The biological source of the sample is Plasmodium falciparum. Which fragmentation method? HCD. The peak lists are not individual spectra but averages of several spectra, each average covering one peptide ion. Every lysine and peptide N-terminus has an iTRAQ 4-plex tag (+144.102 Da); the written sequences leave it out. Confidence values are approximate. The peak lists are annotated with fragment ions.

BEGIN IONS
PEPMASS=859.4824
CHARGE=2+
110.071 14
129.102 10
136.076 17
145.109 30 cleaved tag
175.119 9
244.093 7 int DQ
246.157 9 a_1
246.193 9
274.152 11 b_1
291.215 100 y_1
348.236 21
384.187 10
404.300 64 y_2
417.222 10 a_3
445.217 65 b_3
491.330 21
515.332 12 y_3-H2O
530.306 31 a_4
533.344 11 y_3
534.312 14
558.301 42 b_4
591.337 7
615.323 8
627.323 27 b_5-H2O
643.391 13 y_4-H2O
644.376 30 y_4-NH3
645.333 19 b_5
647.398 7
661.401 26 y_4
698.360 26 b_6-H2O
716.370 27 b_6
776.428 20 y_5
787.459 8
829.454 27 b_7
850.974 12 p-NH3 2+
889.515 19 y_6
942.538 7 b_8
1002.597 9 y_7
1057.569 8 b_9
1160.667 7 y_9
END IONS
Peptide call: EGNLSAIIDQEIK (high, 99%)
Mods: only the fixed ones | Bond coverage: 11 of 12 | Residues the ladder does not order: G2-N3